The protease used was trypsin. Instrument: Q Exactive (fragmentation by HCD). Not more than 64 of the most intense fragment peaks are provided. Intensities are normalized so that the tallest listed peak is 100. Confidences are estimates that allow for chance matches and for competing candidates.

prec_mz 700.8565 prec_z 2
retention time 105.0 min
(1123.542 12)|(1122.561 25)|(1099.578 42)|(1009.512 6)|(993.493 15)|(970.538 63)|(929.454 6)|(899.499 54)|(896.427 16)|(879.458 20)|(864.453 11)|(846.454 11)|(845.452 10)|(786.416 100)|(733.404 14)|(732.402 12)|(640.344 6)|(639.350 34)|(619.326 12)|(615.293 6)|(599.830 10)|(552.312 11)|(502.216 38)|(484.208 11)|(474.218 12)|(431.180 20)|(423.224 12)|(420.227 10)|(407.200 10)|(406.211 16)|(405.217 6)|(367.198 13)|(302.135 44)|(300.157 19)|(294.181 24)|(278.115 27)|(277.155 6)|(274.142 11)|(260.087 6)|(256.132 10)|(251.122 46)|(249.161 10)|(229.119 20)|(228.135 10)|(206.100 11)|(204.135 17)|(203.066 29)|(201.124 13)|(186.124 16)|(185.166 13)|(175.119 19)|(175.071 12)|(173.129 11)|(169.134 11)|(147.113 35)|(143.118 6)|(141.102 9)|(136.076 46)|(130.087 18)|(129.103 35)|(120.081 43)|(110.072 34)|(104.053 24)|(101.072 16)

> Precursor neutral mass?
Computed: 1399.698 Da. Method: (m/z − 1.00728) × 2.

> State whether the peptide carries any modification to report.
Yes, modified as follows: carbamidomethylation on K9.

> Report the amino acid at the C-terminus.
Lysine, written K.

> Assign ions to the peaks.
147.113: y1 +K, 204.135: y2 +G, 367.198: y3 +Y, 552.312: y4 +K(+57.02), 639.350: y5 +S, 786.416: y6 +F, 899.499: y7 +I, 970.538: y8 +A, 1099.578: y9 +E, 599.830: y10^2 +V, 203.066: b2 +SD, 302.135: b3 +V, 431.180: b4 +E, 502.216: b5 +A, 129.103: y1-18, 130.087: y1-17, 186.124: y2-18, 484.208: b5-18, 175.071: a2, 274.142: a3, 474.218: a5, 201.124: VE-28 internal, 229.119: VE internal, 300.157: VEA internal, 406.211: K(+57.02)YG internal, 420.227: FSK(+57.02) internal, 120.081: immonium F, 136.076: immonium Y

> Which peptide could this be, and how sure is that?
1. SDVEAIFSK(+57.02)YGK, fairly confident